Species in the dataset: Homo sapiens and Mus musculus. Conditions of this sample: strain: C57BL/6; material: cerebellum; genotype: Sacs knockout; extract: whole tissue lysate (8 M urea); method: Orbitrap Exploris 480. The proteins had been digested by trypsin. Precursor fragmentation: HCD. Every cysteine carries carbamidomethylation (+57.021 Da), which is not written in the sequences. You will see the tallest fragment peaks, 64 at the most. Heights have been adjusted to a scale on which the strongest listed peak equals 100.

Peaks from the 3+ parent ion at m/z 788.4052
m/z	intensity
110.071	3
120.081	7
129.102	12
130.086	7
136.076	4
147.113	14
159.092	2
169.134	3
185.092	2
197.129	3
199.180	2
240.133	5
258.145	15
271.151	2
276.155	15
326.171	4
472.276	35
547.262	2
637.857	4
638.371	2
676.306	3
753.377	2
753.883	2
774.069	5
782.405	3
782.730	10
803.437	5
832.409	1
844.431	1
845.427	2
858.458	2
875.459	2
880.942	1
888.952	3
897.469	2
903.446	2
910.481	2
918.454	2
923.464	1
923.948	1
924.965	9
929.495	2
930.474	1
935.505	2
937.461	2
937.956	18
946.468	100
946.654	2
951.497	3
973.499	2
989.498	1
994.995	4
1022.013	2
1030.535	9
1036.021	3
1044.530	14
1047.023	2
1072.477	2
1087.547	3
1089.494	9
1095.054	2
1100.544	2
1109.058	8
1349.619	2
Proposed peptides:
1. [+43.0058]-ARFEELNADLFRGTLDPVEK, medium, 70%
Precursor neutral mass: 2362.194 Da
Peaks accounted for:
110.071	3	unassigned
120.081	7	imm F
129.102	12	y1-H2O+
130.086	7	y1-NH3+
136.076	4	unassigned
147.113	14	y1+
159.092	2	unassigned
169.134	3	int(PV-CO)
185.092	2	unassigned
197.129	3	int(PV)
199.180	2	unassigned
240.133	5	unassigned
258.145	15	y2-H2O+
271.151	2	b2+
276.155	15	y2+
326.171	4	int(LDP)
472.276	35	y4+
547.262	2	b4+
637.857	4	y11++
638.371	2	unassigned
676.306	3	b5+
753.377	2	b12++
753.883	2	b12++ M+1
774.069	5	unassigned
782.405	3	precursor-H2O+++
782.730	10	precursor-NH3+++
803.437	5	unassigned
832.409	1	b14++
844.431	1	unassigned
845.427	2	unassigned
858.458	2	y8+
875.459	2	unassigned
880.942	1	unassigned
888.952	3	b15++
897.469	2	unassigned
903.446	2	unassigned
910.481	2	unassigned
918.454	2	unassigned
923.464	1	unassigned
923.948	1	unassigned
924.965	9	unassigned
929.495	2	unassigned
930.474	1	unassigned
935.505	2	unassigned
937.461	2	b16-H2O++
937.956	18	b16-NH3++
946.468	100	b16++
946.654	2	unassigned
951.497	3	unassigned
973.499	2	y17++
989.498	1	unassigned
994.995	4	b17++
1022.013	2	unassigned
1030.535	9	unassigned
1036.021	3	b18-NH3++
1044.530	14	b18++
1047.023	2	y18++
1072.477	2	b9-NH3+
1087.547	3	unassigned
1089.494	9	b9+
1095.054	2	unassigned
1100.544	2	b19-NH3++
1109.058	8	b19++
1349.619	2	unassigned